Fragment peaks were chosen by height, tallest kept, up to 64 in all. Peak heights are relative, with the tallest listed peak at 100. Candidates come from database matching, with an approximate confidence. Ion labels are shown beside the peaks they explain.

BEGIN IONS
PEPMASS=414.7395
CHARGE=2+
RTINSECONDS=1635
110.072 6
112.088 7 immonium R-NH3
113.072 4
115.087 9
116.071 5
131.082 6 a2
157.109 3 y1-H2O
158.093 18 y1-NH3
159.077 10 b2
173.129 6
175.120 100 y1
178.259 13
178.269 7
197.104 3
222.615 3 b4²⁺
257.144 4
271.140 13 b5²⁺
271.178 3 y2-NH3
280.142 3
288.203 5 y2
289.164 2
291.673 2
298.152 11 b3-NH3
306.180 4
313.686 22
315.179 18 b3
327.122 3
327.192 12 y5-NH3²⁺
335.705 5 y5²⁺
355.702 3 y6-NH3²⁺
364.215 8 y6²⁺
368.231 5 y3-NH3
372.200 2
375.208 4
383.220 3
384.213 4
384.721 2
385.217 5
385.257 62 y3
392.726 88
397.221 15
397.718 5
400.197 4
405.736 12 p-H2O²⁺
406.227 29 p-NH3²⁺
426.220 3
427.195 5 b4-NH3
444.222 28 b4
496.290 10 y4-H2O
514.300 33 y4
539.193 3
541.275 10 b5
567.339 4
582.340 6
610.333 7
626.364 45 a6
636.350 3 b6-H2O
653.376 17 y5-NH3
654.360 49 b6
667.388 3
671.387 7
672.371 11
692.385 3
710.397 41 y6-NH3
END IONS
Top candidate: TGREPLR
Confidence: 0.99
Chemical formula: C34H61N13O11 | Theoretical neutral mass: 827.4613 Da | Intensity explained: 68% | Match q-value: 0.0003 | Source protein: Adenylate cyclase protein (cyaG2, Q2K3W7) | Location: 315-321 | Neutral mass: 827.464 Da

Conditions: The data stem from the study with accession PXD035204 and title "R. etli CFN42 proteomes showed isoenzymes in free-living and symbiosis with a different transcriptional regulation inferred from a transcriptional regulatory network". Biological source: Rhizobium etli CFN 42. Comparative proteomics of Rhizobium etli CFN42 grown free-living for 6 h in ammonium-succinate minimal medium versus bacteroids isolated from Phaseolus vulgaris nodules at 18 days post-inoculation. Protein profiles were used to identify condition-specific isoenzymes and to infer transcriptional regulatory networks for each state. Cells lysed in urea/CHAPS, reduced, alkylated with IAA, ethanol-precipitated, lysines chemically acetylated, trypsin-digested, SDC removed; nano-LC-MS/MS on Orbitrap, MaxQuant label-free identification. Conditions of this sample: strain: CFN42; material: bacteroids from root nodules; setting: symbiosis with Phaseolus vulgaris; time: 18 days post-inoculation. Protease: trypsin. Measured on LTQ (HCD).